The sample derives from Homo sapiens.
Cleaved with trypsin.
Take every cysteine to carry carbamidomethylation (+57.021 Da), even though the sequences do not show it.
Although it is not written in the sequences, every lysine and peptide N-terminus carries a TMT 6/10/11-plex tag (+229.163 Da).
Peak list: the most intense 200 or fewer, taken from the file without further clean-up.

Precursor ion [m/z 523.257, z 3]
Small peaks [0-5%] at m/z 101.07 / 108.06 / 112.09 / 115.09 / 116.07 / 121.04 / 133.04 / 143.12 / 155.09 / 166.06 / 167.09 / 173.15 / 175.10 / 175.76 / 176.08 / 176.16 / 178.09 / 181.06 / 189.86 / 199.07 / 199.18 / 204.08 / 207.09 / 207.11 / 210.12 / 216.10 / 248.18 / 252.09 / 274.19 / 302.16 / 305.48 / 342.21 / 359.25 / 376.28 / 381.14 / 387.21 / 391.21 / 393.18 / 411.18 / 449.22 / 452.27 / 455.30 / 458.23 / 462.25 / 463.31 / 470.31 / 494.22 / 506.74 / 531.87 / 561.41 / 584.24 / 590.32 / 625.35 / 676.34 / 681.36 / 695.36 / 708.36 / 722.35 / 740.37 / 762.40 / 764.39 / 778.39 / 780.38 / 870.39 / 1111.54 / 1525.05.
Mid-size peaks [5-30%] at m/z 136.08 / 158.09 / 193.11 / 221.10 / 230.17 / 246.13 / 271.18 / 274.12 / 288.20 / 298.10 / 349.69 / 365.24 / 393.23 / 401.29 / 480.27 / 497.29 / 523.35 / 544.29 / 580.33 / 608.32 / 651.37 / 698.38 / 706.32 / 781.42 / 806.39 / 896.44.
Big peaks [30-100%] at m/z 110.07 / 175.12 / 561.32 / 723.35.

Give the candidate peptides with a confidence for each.
#1 YSQDM[Oxidation]HCLIR (0.99)

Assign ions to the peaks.
101.07	Imm-Q
110.07	Imm-H
112.09	Imm-R-NH3
133.04	Imm-C(cam)
136.08	Imm-Y
158.09	y1-NH3+
175.12	y1+
216.10	int SQ
230.17	tag ion
246.13	int CL-CO
271.18	y2-NH3+
274.12	int CL
288.20	y2+
298.10	int HC
349.69	y5++
365.24	a1+
387.21	int CLI
393.23	b1+
401.29	y3+
411.18	int HCL
452.27	a2+
462.25	b2-H2O+
480.27	b2+
544.29	y4-NH3+
561.32	y4+
580.33	a3+
584.24	b7++
590.32	b3-H2O+
608.32	b3+
681.36	y5-NH3+
695.36	a4+
698.38	y5+
706.32	b4-NH3+
723.35	b4+
781.42	y6-CH4SO+
806.39	b5-CH4SO+
870.39	b5+
896.44	y7-CH4SO+
1111.54	y9-CH4SO+

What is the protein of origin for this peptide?
AP2-associated protein kinase 1 (AAK1, Q2M2I8), residues 282 to 291.

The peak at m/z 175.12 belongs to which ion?
The ion observed at m/z 175.12 is y1+. It represents the last residue (R), charge 1+.

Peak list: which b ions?
b1, b2, b3, b4, b5 and b7.